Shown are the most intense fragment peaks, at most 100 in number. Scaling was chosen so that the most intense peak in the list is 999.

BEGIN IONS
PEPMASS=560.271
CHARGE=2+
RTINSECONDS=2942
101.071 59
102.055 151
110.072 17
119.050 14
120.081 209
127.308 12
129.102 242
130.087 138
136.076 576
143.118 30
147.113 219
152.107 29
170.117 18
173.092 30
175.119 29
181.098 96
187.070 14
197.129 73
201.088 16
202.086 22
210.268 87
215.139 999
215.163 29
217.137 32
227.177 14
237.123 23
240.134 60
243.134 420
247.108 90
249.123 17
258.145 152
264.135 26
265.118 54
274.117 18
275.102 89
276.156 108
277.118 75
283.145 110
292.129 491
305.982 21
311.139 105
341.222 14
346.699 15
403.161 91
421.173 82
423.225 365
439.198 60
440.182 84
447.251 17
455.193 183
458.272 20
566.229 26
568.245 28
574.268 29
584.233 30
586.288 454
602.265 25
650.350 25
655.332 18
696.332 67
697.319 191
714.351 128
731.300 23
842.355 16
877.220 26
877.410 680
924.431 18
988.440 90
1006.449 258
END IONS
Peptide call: LEYQYFEK
Posterior probability: 99%
Modifications: none; Calculated monoisotopic mass: 1118.5284 Da; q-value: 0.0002; Protein's organism: Clostridioides difficile; Order taken from the database: none
Fragment matches: Imm-Q (101.071) | Imm-E (102.055) | Imm-F (120.081) | y1-H2O (129.102) | y1-NH3 (130.087) | Imm-Y (136.076) | y1 (147.113) | a2 (215.139) | b2 (243.134) | int(FE-CO) (249.123) | y2-H2O (258.145) | int(YQ-CO) (264.135) | y2 (276.156) | int(FE) (277.118) | int(YF-CO) (283.145) | int(YQ) (292.129) | int(YF) (311.139) | int(EYQ-H2O) (403.161) | int(EYQ) (421.173) | y3 (423.225) | int(QYF) (439.198) | int(YFE) (440.182) | int(YQY) (455.193) | int(QYFE) (568.245) | int(EYQY) (584.233) | y4 (586.288) | int(YQYF) (602.265) | y5-H2O (696.332) | b5 (697.319) | y5 (714.351) | y6 (877.410) | y7-H2O (988.440) | y7 (1006.449)

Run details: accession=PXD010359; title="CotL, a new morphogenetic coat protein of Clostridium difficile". organism=Clostridioides difficile 630. Conditions of this sample: strain: 630; material: spores; extract: total spore proteins, urea 8 M. Digestion enzyme: trypsin. Acquisition details: instrument Q Exactive HF, fragmentation HCD.